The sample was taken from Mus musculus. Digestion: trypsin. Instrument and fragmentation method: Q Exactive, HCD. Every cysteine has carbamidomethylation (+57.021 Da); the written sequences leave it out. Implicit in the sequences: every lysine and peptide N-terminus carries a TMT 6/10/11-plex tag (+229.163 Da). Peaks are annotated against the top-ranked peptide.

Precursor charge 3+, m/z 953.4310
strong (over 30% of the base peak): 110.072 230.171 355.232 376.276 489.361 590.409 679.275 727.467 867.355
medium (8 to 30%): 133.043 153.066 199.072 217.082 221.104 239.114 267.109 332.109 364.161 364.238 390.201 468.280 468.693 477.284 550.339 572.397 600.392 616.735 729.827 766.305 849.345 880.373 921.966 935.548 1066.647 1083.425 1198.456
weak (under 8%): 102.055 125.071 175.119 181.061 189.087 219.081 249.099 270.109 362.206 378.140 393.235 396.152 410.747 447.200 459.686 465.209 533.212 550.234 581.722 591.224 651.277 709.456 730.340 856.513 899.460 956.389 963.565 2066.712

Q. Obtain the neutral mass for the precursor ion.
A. The m/z less the proton mass (1.00728), all multiplied by 3, is 2857.271 Da.

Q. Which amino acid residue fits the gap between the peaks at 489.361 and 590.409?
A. The distance between the peaks is 101.048, which fits the residue mass of threonine (T), 101.048.

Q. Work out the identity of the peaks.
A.
y1 +K	376.28
y2 +I	489.36
y3 +T	590.41
y4 +H	727.47
y4^2	364.24
y5 +E	856.51
y6^2 +P	477.28
y7 +L	1066.65
b1 +C	390.20
b2 +C	550.23
b3 +E	679.28
b4 +S	766.31
b5 +T	867.36
b7 +SE	1083.43
b8 +D	1198.46
y3-H2O	572.40
y4-H2O	709.46
y4-H2O^2	355.23
y6-H2O	935.55
y6-H2O^2	468.28
b5-H2O	849.35
a1	362.21
a3	651.28
int. ST	189.09
int. ES-H2O	199.07
int. ES	217.08
int. M[Oxidation]A	219.08
int. HT-H2O	221.10
int. HT	239.11
int. EH-H2O	249.10
int. EH	267.11
int. SED	332.11
int. PEH	364.16
int. PEHT	465.21
immonium E	102.06
immonium H	110.07
immonium C(cam)	133.04
intact tag	230.17

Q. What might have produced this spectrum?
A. CCESTSEDCM[Oxidation]ASELPEHTIK
Estimated probability: 0.99

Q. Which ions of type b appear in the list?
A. b1, b2, b3, b4, b5, b7 and b8.

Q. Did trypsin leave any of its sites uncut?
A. No missed cleavages.

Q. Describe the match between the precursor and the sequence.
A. The computed m/z is 953.4287; the error is therefore +2.4 ppm.